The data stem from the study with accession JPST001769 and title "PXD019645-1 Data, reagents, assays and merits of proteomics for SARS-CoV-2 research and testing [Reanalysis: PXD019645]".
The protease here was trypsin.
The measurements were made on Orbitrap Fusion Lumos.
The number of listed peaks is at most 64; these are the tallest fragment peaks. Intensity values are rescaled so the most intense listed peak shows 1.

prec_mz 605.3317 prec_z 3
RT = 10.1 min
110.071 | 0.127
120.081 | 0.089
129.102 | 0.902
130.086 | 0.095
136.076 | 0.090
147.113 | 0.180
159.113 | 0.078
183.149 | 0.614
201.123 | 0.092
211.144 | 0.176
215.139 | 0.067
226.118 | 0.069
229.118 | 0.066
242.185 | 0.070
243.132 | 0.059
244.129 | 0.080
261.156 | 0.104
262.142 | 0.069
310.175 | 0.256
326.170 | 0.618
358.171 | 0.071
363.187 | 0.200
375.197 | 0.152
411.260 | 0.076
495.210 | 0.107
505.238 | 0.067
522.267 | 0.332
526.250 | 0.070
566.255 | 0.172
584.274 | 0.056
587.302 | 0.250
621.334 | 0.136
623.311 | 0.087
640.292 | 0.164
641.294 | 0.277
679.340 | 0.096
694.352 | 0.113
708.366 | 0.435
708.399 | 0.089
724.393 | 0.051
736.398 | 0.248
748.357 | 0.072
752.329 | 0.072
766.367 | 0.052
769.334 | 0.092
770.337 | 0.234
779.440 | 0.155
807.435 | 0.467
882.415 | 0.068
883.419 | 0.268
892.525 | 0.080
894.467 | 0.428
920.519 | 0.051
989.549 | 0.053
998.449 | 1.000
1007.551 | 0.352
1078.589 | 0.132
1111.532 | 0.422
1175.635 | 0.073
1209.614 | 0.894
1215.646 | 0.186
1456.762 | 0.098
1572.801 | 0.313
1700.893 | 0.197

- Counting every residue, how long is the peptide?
  It has 16 residues.

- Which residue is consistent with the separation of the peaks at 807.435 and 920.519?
  Peak-to-peak difference 113.084; matches leucine or isoleucine (L/I), residue mass 113.084.

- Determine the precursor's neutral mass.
  The m/z less the proton mass (1.00728), all multiplied by 3, is 1812.973 Da.

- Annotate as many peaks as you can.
  147.113 -> y1+, 261.156 -> y2+, 375.197 -> y3+, 522.267 -> y4+, 621.334 -> y5+, 708.366 -> y6+, 894.467 -> y8+, 1078.589 -> y10+, 1215.646 -> y11+, 1572.801 -> y14+, 1700.893 -> y15+, 242.185 -> b2+, 736.398 -> b6+, 807.435 -> b7+, 920.519 -> b8+, 1007.551 -> b9+, 129.102 -> y1-H2O+, 130.086 -> y1-NH3+, 244.129 -> y2-NH3+, 358.171 -> y3-NH3+, 505.238 -> y4-NH3+, 989.549 -> b9-H2O+, 1175.635 -> b11-H2O+, 708.399 -> a6+, 779.440 -> a7+, 892.525 -> a8+, 110.071 -> immonium H, 120.081 -> immonium F

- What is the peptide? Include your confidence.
  LKDIEHALSVSVFNNK
ID confidence: near certain

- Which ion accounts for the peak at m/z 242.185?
  m/z 242.185, ion b2+, the first 2 residues (LK), charge 1+.

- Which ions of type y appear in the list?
  y1, y2, y3, y4, y5, y6, y8, y10, y11, y14 and y15.

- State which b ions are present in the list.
  b2, b6, b7, b8 and b9.

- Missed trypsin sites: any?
  1 altogether: after K2.